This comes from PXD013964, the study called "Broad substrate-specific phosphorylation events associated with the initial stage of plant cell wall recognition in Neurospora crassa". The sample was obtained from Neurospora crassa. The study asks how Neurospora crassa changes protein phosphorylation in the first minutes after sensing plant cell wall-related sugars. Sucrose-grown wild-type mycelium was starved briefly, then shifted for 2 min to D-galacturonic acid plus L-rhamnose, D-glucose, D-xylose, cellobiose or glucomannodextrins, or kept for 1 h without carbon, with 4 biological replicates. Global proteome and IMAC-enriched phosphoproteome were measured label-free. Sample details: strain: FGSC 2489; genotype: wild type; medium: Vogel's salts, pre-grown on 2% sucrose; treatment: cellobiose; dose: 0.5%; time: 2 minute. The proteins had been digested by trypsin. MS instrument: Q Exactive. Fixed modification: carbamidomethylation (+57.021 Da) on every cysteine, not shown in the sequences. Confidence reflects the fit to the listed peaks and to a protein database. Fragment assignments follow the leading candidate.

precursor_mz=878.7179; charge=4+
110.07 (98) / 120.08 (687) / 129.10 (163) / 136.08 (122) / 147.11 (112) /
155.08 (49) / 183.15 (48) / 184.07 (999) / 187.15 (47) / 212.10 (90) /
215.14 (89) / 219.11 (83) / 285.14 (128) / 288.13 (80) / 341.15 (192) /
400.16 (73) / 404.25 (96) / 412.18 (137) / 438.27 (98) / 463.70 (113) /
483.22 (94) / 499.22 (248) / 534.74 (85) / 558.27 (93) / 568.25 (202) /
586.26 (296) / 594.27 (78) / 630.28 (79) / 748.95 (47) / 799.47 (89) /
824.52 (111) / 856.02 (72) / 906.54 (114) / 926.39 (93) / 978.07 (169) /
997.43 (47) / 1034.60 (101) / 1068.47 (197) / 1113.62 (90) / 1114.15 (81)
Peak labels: 120.08 immonium F, 586.26 b5, 499.22 b10(2+), 568.25 b5-H2O, 1068.47 b11, 978.07 y18(2+), 129.10 y1-H2O, 285.14 b2, 906.54 y17(2+), 463.70 b9(2+), 147.11 y1, 824.52 y8, 1034.60 y19(2+), 110.07 immonium H, 404.25 y4, 483.22 internal-PGGEAA, 558.27 a5, 926.39 b9, 1113.62 y21(2+), 212.10 internal-PGG, 215.14 internal-TL, 799.47 y15(2+), 534.74 b11(2+), 219.11 internal-AF, 400.16 b3, 856.02 y16(2+), 155.08 internal-PG, 748.95 y14(2+), 187.15 internal-TL-CO, 997.43 b10
Ranking:
1. FHDSVPGGEAAFASALE[+14.0157]TLTGALFQRPPLISAVK - uncertain
Measured neutral mass: 3510.842 Da